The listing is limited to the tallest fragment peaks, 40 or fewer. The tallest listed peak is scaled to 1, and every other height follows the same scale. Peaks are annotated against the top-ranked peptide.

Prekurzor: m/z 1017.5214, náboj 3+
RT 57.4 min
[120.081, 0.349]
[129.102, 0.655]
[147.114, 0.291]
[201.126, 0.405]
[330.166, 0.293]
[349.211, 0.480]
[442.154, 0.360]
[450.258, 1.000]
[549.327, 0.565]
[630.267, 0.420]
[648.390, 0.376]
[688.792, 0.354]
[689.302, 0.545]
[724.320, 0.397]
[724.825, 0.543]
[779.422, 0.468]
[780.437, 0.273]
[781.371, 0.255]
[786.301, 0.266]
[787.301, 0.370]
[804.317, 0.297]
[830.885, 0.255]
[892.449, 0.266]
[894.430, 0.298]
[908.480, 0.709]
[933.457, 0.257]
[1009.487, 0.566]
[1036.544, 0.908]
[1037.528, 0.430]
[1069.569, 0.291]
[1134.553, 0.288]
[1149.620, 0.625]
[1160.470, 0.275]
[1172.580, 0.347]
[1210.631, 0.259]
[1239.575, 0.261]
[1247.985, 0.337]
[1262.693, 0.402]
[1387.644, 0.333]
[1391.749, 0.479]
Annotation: y1 147.114, y3 349.211, y4 450.258, y5 549.327, y6 648.390, y7 779.422, y8 908.480, y9 1036.544, y10 1149.620, y11 1262.693, y12 1391.749, b7 804.317, y1-18 129.102, b4-18 442.154, b7-18 786.301, b7-17 787.301, b11-18 1160.470, internal-VT 201.126
Best match: ENTDMNVSAESVVALVEILQEMVVTTTK (highly likely)
Modified residues: none
Elemental formula: C129H220N32O48S2
Theoretical neutral mass: 3049.5199 Da
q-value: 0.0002
Source protein: Transcription factor CBF/NF-Y/archaeal histone:Histone-fold/TFIID-TAF/NF-Y domain (MMP1015, Q6LYH6)
Protein positions: 26-53
Species: Methanococcus maripaludis
Measured neutral mass: 3049.542 Da

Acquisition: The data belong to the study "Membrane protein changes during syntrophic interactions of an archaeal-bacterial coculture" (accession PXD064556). Species in the dataset: Nitratidesulfovibrio vulgaris str. Hildenborough and Methanococcus maripaludis S2. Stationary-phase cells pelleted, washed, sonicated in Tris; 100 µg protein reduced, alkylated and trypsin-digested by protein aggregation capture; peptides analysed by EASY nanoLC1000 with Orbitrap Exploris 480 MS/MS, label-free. Recorded for this sample: treatment: monoculture; material: whole cells; medium: CCMA medium, anaerobic, 37 °C; time: stationary phase. Enzyme used for proteolysis: trypsin. MS2 spectra: HCD, acquired on Orbitrap Exploris 480.